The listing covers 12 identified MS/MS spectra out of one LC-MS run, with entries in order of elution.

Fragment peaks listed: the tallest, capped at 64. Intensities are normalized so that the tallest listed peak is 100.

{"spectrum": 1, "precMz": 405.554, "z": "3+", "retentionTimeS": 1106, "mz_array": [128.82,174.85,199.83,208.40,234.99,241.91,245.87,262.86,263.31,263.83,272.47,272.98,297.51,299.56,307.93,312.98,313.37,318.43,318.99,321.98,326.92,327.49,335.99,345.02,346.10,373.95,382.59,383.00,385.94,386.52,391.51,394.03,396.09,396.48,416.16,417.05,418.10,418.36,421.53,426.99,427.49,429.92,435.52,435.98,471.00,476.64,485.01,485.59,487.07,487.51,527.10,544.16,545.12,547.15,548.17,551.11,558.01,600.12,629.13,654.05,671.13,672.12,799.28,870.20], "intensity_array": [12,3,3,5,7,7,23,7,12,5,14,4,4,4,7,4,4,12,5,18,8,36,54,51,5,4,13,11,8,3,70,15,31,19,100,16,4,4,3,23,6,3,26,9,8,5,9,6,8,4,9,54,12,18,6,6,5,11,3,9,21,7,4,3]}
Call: LKDNEAQAVAR [99%]
Formula: C50H87N17O18
Intensity explained: 62%
Bonds covered: 8 of 10
Measured neutral mass: 1213.640 Da
Fragment ions: 245.87 -> y2; 272.47 -> y5++; 307.93 -> y6++; 327.49 -> b6-H2O++ or b6-NH3++; 335.99 -> b6++; 345.02 -> y3; 391.51 -> b7-H2O++ or b7-NH3++; 416.16 -> y4; 417.05 -> y4 13C; 435.52 -> b8++; 471.00 -> b4; 485.01 -> b9++; 487.07 -> y9++; 527.10 -> y5-NH3; 544.16 -> y5; 545.12 -> y5 13C; 551.11 -> y10++; 600.12 -> b5; 671.13 -> b6; 672.12 -> b6 13C; 799.28 -> b7; 870.20 -> b8

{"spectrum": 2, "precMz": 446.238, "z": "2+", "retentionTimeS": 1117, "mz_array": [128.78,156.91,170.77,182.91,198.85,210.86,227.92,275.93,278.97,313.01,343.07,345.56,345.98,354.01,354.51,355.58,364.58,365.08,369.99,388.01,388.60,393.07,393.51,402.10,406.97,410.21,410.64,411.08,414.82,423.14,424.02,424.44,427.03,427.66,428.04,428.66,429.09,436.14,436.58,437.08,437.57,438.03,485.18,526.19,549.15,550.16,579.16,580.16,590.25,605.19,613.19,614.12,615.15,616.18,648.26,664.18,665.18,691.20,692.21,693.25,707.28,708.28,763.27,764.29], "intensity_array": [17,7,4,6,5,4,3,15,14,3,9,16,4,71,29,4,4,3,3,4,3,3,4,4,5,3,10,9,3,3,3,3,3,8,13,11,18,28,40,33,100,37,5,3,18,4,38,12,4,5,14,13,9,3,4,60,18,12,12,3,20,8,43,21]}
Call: KVDIC[+57.0215]TR [95%]
Formula: C36H66N12O12S
Intensity explained: 36%
Bonds covered: 5 of 6
Measured neutral mass: 890.461 Da
Fragment ions: 156.91 -> y1-H2O; 275.93 -> y2; 343.07 -> b3; 436.14 -> y3; 437.57 -> prec-H2O++; 549.15 -> y4; 550.16 -> y4 13C; 616.18 -> b5; 664.18 -> y5; 665.18 -> y5 13C; 763.27 -> y6; 764.29 -> y6 13C

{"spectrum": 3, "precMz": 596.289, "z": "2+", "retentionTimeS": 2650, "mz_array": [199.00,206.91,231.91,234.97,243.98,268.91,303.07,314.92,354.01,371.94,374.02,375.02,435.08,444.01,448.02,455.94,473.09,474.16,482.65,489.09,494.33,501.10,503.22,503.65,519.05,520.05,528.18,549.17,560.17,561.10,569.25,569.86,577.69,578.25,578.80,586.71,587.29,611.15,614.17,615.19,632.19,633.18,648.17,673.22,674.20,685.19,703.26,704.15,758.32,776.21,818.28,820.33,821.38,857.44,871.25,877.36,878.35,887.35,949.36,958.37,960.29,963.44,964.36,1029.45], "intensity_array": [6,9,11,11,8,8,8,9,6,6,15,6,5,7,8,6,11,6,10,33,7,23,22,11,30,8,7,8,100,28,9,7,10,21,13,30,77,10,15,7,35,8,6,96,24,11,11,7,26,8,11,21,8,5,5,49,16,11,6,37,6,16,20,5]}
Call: ADGAGFIADAAGR [99%]
Formula: C50H78N16O18
Intensity explained: 65%
Bonds covered: 10 of 12
Measured neutral mass: 1190.563 Da
Fragment ions: 231.91 -> y2; 243.98 -> b3; 303.07 -> y3; 314.92 -> b4; 354.01 -> b5-H2O; 371.94 -> b5; 374.02 -> y4; 489.09 -> y5; 501.10 -> b6-H2O; 503.22 -> y11++; 519.05 -> b6; 520.05 -> b6 13C; 560.17 -> y6; 561.10 -> y6 13C; 587.29 -> prec-H2O++; 614.17 -> b7-H2O; 632.19 -> b7; 633.18 -> b7 13C; 673.22 -> y7; 674.20 -> y7 13C; 685.19 -> b8-H2O; 703.26 -> b8; 818.28 -> b9; 820.33 -> y8; 821.38 -> y8 13C; 871.25 -> b10-H2O; 877.36 -> y9; 878.35 -> y9 13C; 960.29 -> b11

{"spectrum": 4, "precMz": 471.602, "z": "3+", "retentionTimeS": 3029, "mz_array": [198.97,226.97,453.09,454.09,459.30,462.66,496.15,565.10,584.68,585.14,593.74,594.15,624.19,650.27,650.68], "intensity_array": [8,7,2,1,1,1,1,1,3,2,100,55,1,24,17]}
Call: ILGNTSSMLLVHK [90%]
Formula: C62H109N17O18S
Intensity explained: 60%
Bonds covered: 2 of 12
Measured neutral mass: 1411.784 Da
Fragment ions: 226.97 -> b2; 584.68 -> y11-H2O++; 593.74 -> y11++; 650.27 -> y12++

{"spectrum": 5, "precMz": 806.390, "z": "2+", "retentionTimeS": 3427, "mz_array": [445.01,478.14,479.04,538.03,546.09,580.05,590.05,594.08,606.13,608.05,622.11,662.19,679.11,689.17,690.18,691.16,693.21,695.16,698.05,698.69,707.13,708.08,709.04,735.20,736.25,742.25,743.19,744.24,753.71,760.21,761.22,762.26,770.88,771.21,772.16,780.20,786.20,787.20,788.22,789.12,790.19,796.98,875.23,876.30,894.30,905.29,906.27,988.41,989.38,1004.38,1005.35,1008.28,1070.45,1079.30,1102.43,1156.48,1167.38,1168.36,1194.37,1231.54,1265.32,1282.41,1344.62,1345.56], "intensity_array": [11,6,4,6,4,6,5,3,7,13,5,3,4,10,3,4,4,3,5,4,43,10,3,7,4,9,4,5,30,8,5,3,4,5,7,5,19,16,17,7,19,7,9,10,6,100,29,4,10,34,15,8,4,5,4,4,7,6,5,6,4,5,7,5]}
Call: TDLDYVTPTGATAMR [99%]
Formula: C68H110N18O25S
Intensity explained: 55%
Bonds covered: 6 of 14
Measured neutral mass: 1610.765 Da
Fragment ions: 445.01 -> b4; 478.14 -> y4; 580.05 -> a5; 590.05 -> b5-H2O; 606.13 -> y6; 608.05 -> b5; 679.11 -> a6; 689.17 -> b6-H2O or y7-H2O; 707.13 -> b6 or y7; 780.20 -> a7; 786.20 -> y8-H2O; 790.19 -> b7-H2O; 905.29 -> y9; 906.27 -> y9 13C; 1004.38 -> y10; 1005.35 -> y10 13C; 1167.38 -> y11; 1168.36 -> y11 13C; 1265.32 -> y12-NH3; 1282.41 -> y12

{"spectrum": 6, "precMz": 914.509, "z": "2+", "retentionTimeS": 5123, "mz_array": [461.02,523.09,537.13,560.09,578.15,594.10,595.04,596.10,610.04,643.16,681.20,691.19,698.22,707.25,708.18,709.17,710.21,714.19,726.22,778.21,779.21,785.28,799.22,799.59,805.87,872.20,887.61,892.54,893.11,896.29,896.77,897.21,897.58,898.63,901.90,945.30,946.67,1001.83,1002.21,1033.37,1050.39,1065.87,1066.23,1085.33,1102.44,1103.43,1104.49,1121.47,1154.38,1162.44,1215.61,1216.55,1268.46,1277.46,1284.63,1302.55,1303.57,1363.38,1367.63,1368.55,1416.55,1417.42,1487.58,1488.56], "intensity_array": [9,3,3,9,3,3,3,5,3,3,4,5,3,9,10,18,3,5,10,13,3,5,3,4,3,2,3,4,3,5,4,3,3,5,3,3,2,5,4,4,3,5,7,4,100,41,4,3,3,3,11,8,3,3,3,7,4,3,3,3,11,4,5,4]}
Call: IAGVANSLPNIAFVASQR [99%]
Formula: C81H134N24O24
Intensity explained: 71%
Bonds covered: 9 of 17
Measured neutral mass: 1827.003 Da
Fragment ions: 461.02 -> y4; 560.09 -> y5; 595.04 -> b7-H2O; 596.10 -> b7-NH3; 698.22 -> a8; 707.25 -> y6; 708.18 -> b8-H2O; 709.17 -> b8-NH3; 710.21 -> b8-NH3 13C; 726.22 -> b8; 778.21 -> y7; 779.21 -> y7 13C; 1033.37 -> b11-NH3; 1050.39 -> b11; 1085.33 -> y10-NH3; 1102.44 -> y10; 1103.43 -> y10 13C; 1121.47 -> b12; 1215.61 -> y11; 1216.55 -> y11 13C; 1268.46 -> b13; 1302.55 -> y12; 1303.57 -> y12 13C; 1367.63 -> b14; 1368.55 -> b14 13C; 1416.55 -> y13; 1417.42 -> y13 13C; 1487.58 -> y14; 1488.56 -> y14 13C

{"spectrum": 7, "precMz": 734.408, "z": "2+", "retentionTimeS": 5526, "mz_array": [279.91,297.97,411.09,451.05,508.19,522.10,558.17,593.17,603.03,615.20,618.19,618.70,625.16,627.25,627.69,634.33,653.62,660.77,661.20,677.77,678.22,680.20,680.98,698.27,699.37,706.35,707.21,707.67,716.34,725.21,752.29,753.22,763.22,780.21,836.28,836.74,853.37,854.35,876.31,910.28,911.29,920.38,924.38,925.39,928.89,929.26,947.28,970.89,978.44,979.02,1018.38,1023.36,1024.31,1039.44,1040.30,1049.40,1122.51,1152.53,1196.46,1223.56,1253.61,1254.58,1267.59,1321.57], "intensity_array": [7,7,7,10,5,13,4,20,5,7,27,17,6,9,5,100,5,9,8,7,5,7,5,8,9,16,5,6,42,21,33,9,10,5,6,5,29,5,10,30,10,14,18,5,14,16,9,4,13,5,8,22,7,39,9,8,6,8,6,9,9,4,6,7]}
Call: LTTLDATPFTFIK [99%]
Formula: C70H110N14O20
Intensity explained: 37%
Bonds covered: 9 of 12
Measured neutral mass: 1466.801 Da
Fragment ions: 297.97 -> b3-H2O; 411.09 -> b4-H2O; 508.19 -> y4; 615.20 -> b6; 627.25 -> y11++; 677.77 -> y12++; 698.27 -> b7-H2O; 716.34 -> b7; 725.21 -> prec-H2O++; 752.29 -> y6; 753.22 -> y6 13C; 836.28 -> y7-NH3; 853.37 -> y7; 854.35 -> y7 13C; 924.38 -> y8; 925.39 -> y8 13C; 1039.44 -> y9; 1040.30 -> y9 13C; 1152.53 -> y10; 1253.61 -> y11; 1254.58 -> y11 13C; 1321.57 -> b12

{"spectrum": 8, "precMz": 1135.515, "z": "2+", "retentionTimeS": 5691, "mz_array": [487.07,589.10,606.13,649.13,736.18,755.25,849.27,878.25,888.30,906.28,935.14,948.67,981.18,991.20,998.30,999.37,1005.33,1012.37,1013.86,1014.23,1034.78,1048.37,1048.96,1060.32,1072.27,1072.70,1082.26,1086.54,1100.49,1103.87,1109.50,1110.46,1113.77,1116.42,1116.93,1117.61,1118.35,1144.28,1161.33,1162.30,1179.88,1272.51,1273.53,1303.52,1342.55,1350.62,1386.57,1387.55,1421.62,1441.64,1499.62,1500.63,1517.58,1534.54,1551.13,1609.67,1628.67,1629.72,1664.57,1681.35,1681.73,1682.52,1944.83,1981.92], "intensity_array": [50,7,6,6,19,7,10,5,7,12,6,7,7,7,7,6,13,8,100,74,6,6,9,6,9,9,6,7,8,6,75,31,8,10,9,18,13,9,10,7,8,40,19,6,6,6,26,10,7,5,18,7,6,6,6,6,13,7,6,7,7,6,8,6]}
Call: NEPDGEELNYPYLFGEIDR [99%]
Formula: C101H144N24O36
Intensity explained: 56%
Bonds covered: 10 of 18
Measured neutral mass: 2269.015 Da
Fragment ions: 589.10 -> y5; 736.18 -> y6; 849.27 -> y7; 981.18 -> b9-NH3; 998.30 -> b9; 999.37 -> b9 13C; 1005.33 -> y17-H2O++ or y17-NH3++; 1012.37 -> y8; 1013.86 -> y17++; 1109.50 -> y9; 1110.46 -> y9 13C; 1144.28 -> b10-NH3; 1161.33 -> b10; 1162.30 -> b10 13C; 1272.51 -> y10; 1273.53 -> y10 13C; 1386.57 -> y11; 1387.55 -> y11 13C; 1421.62 -> b12; 1499.62 -> y12; 1500.63 -> y12 13C; 1517.58 -> b13-NH3; 1534.54 -> b13; 1628.67 -> y13; 1629.72 -> y13 13C; 1664.57 -> b14-NH3; 1681.73 -> b14

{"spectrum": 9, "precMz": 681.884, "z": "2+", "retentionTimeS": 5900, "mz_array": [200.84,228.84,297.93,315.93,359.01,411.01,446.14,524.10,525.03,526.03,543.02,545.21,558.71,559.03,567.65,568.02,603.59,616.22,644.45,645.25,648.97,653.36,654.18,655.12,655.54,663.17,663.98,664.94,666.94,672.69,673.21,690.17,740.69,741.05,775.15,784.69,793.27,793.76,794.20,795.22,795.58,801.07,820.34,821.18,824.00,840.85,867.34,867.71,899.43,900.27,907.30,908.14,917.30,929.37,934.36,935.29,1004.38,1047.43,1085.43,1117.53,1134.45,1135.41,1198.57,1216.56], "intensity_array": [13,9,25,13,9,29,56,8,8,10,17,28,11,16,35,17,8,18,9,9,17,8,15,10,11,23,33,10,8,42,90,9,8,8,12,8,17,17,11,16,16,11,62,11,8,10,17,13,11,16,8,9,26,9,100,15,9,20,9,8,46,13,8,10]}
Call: DLSLNFGAVSVLK [99%]
Formula: C62H103N15O19
Intensity explained: 56%
Bonds covered: 10 of 12
Measured neutral mass: 1361.753 Da
Fragment ions: 228.84 -> b2; 297.93 -> b3-H2O; 315.93 -> b3; 359.01 -> y3; 411.01 -> b4-H2O; 446.14 -> y4; 524.10 -> y10++; 525.03 -> b5-H2O; 526.03 -> b5-NH3; 543.02 -> b5; 545.21 -> y5; 567.65 -> y11++; 616.22 -> y6; 672.69 -> prec-H2O++; 690.17 -> b6; 820.34 -> y8; 821.18 -> y8 13C; 900.27 -> b9-NH3; 917.30 -> b9; 934.36 -> y9; 935.29 -> y9 13C; 1004.38 -> b10; 1047.43 -> y10; 1085.43 -> b11-H2O; 1134.45 -> y11; 1135.41 -> y11 13C; 1198.57 -> b12-H2O; 1216.56 -> b12

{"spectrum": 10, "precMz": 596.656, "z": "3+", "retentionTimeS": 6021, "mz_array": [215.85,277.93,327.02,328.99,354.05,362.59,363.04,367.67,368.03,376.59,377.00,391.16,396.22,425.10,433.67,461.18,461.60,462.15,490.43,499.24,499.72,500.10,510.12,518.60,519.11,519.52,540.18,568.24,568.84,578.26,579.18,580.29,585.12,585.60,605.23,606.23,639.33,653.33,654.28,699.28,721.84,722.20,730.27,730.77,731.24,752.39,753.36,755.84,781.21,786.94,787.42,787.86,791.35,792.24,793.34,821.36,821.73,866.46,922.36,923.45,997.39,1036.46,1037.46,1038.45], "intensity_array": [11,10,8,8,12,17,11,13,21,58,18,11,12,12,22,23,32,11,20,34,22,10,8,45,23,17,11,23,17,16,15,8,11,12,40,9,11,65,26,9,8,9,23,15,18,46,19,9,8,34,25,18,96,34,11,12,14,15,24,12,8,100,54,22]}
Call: SKLPNLVNMWDVIMK [99%]
Formula: C81H134N20O21S2
Intensity explained: 65%
Bonds covered: 11 of 14
Measured neutral mass: 1786.946 Da
Fragment ions: 328.99 -> b3; 367.67 -> b7-H2O++; 376.59 -> b7++; 391.16 -> y3; 396.22 -> y6++; 433.67 -> b8++; 461.60 -> y7++; 499.24 -> b9++; 518.60 -> y8++; 540.18 -> b5; 568.24 -> y9++; 605.23 -> y5; 606.23 -> y5 13C; 653.33 -> b6; 654.28 -> b6 13C; 699.28 -> b12++; 730.27 -> y12++; 752.39 -> b7; 753.36 -> b7 13C; 755.84 -> b13++; 786.94 -> y13++; 791.35 -> y6; 792.24 -> y6 13C; 821.36 -> b14++; 866.46 -> b8; 922.36 -> y7; 923.45 -> y7 13C; 997.39 -> b9; 1036.46 -> y8; 1037.46 -> y8 13C

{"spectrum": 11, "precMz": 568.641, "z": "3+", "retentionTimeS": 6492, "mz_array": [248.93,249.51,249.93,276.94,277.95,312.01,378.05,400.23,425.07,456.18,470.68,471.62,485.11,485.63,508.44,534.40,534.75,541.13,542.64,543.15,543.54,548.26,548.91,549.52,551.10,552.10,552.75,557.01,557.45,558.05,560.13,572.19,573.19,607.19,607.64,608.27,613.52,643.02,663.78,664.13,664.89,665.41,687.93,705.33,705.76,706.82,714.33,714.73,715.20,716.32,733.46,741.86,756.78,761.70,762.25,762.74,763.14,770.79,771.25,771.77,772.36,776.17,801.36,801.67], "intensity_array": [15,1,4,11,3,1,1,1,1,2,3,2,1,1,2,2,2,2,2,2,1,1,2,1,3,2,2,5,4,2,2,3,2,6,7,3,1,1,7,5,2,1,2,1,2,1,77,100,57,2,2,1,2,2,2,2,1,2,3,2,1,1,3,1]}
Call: YITLEDVANIFIHR [99%]
Formula: C79H122N20O22
Intensity explained: 35%
Bonds covered: 3 of 13
Measured neutral mass: 1702.901 Da
Fragment ions: 248.93 -> a2; 276.94 -> b2; 572.19 -> y4; 663.78 -> y11++; 714.73 -> y12++

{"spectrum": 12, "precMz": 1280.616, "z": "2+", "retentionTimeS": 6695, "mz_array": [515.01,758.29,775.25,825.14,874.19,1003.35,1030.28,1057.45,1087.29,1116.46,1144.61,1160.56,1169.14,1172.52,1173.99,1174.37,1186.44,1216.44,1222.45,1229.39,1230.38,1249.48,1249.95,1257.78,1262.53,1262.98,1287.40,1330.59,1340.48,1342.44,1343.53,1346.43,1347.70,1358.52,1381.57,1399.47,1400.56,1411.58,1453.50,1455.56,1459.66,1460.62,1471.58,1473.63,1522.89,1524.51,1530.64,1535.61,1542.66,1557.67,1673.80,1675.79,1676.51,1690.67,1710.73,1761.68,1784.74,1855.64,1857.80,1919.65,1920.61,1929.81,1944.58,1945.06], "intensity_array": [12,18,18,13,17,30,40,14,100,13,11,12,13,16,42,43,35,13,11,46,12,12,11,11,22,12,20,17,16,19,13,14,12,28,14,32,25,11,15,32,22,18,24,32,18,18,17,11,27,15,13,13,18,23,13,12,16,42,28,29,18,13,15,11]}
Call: EMIEISPFAALATVGPEGLDC[+57.0215]SPR [90%]
Formula: C111H178N28O37S2
Intensity explained: 30%
Bonds covered: 8 of 23
Measured neutral mass: 2559.217 Da
Fragment ions: 1030.28 -> y9; 1087.29 -> y10; 1186.44 -> y11; 1287.40 -> y12; 1340.48 -> y13-H2O; 1358.52 -> y13; 1455.56 -> b14-H2O; 1471.58 -> y14; 1473.63 -> b14; 1530.64 -> b15; 1542.66 -> y15; 1857.80 -> y18

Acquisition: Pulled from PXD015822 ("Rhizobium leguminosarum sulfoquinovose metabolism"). Species sampled: Rhizobium cf. leguminosarum. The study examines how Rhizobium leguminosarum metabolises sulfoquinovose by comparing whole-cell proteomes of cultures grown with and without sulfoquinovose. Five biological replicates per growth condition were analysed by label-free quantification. Sample details: material: whole cell lysate; treatment: sulfoquinovose. The digesting enzyme was trypsin. Fragmentation was carried out by CID, with LTQ Orbitrap Elite as the instrument. Fragment m/z values are accurate only to about 0.5.